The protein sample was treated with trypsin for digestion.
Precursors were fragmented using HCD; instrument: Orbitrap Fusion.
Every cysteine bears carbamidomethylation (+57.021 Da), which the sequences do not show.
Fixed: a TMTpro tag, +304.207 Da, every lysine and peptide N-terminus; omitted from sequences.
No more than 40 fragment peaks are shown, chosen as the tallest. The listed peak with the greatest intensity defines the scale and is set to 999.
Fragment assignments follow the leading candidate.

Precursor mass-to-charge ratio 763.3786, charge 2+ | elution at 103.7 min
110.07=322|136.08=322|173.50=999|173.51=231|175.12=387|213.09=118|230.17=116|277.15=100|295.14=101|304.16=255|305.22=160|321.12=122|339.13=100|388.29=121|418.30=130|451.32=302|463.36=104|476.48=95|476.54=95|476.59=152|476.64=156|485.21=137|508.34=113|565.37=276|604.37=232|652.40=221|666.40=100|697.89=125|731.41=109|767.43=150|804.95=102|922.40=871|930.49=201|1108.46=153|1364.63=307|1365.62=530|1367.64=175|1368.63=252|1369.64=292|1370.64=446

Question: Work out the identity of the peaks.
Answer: 175.12 y1 +R, 304.16 y2 +E, 922.40 y6, 1108.46 y8 +AD, 418.30 b1 +I, 604.37 b3 +AD, 767.43 b4 +Y, 930.49 b5 +Y, 136.08 imm. Y, 305.22 tag ion

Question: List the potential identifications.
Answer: IADYYYEER (confidence 99%)